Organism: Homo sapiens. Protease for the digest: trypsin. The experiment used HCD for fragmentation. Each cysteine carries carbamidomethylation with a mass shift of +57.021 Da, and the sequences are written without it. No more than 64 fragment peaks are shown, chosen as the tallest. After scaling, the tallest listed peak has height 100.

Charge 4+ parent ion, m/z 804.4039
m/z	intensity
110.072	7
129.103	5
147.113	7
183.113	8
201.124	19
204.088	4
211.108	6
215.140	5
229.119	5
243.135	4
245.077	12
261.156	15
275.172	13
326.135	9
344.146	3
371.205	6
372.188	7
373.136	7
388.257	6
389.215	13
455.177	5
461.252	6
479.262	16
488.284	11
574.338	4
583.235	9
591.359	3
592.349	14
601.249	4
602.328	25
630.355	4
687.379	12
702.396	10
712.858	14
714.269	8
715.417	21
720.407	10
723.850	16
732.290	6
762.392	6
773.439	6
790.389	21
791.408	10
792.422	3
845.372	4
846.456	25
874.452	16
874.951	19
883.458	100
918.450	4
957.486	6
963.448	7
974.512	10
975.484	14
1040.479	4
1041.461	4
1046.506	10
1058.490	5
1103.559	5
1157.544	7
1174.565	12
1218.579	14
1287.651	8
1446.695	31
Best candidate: (+43.01)-YLTVAAIFRGRMSMKEVDEQMLNVQNK, strong, 90%
Modifications: carbamylation on the N-terminus
Molecular formula: C138H228N40O42S3
Calculated monoisotopic mass: 3213.6097 Da
Precursor mass error: -7.2 ppm
Share of listed intensity explained: 33%
Bond coverage: 11 of 26
Precursor neutral mass: 3213.586 Da
Order taken from the database: Y1-K15, E16-V17
Annotated peaks: 129.103 y1-18, 147.113 y1, 261.156 y2, 326.135 int. EVD-18, 344.146 int. EVD, 371.205 y3-18, 372.188 y3-17, 373.136 int. DEQ, 389.215 y3, 488.284 y4, 602.328 y5, 715.417 y6, 723.850 y12(2+), 846.456 y7, 957.486 y8-17, 974.512 y8, 1103.559 y9, 1218.579 y10, 1446.695 y12